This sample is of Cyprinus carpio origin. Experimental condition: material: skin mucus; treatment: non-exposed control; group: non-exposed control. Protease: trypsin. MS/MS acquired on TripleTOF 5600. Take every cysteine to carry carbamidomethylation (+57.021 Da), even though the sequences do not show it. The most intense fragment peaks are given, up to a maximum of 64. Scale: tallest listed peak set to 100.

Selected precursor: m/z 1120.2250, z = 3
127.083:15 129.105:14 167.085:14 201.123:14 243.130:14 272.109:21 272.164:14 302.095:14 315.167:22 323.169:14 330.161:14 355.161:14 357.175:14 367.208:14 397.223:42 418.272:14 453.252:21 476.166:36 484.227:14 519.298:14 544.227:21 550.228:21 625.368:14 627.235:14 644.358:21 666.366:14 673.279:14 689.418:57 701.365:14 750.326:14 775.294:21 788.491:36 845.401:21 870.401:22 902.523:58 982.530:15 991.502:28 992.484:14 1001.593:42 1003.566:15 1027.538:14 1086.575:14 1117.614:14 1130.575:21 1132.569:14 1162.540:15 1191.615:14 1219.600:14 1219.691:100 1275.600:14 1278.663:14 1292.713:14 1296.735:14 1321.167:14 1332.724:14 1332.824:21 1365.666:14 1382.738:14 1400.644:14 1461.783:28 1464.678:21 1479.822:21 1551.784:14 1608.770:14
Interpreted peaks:
1219.691 → y12
902.523 → y9
689.418 → y7
1001.593 → y10
476.166 → b5
788.491 → y8
870.401 → b9-H2O
1479.822 → y14
201.123 → y2-NH3
418.272 → y4
1321.167 → y24++
Interpretation: SSDGEIEGLTDEFKELEFLSMVNVGLTSLAK
Match confidence: highly likely, 90%
Mods: none | Formula: C147H236N34O53S | Calculated mass: 3357.6538 Da | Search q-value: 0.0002 | Measured neutral mass: 3357.653 Da